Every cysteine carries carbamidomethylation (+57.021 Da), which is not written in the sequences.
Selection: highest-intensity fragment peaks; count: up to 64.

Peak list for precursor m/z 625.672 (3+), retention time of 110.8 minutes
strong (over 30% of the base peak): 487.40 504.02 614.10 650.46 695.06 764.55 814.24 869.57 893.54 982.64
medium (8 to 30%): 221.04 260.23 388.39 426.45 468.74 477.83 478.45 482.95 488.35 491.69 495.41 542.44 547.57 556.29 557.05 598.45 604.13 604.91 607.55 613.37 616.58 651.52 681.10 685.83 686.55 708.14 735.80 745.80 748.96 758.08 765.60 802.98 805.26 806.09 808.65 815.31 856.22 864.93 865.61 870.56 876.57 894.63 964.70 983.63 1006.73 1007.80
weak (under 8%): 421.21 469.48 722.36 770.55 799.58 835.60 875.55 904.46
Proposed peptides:
- FTLVHN[Deamidated]GVIENYVQLK [probable, 95%]
Modifications: deamidation on N6
Formula: C87H135N21O25
Calculated monoisotopic mass: 1873.9938 Da
Share of listed intensity explained: 68%
Bonds covered: 11 of 15
Protein's organism: Bacillus subtilis
Order not fixed by the main ion series: F1-T2, L3-V4, N6-G7, L15-K16
Marked peaks:
* 814.24 = y14 2+
* 764.55 = y6
* 893.54 = y7
* 487.40 = y4
* 869.57 = b8
* 650.46 = y5
* 695.06 = b12 2+
* 982.64 = b9
* 504.02 = y8 2+
* 864.93 = b15 2+ or y15 2+
* 556.29 = b10 2+
* 482.95 = b9-H2O 2+
* 388.39 = y3
* 870.56 = b8 13C
* 808.65 = b14 2+
* 613.37 = b11 2+
* 894.63 = y7 13C
* 488.35 = y4 13C
* 765.60 = y6 13C
* 547.57 = b10-H2O 2+
* 1006.73 = y8
* 598.45 = b5
* 651.52 = y5 13C
* 876.57 = y7-NH3
* 708.14 = y12 2+
* 426.45 = b8-H2O 2+
* 983.63 = b9 13C
* 260.23 = y2
* 1007.80 = y8 13C
* 469.48 = y4-H2O
* 770.55 = b7
* 875.55 = y7-H2O
* 799.58 = b14-H2O 2+

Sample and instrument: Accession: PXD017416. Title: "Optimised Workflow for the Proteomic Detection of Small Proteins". This sample is of Bacillus subtilis subsp. subtilis str. 168 origin. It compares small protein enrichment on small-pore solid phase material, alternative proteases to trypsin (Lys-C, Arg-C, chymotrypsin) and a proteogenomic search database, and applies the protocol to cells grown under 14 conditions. Digestion was done with trypsin. Fragmentation method: CID. Low-resolution MS/MS; allow 0.5 m/z on fragment masses.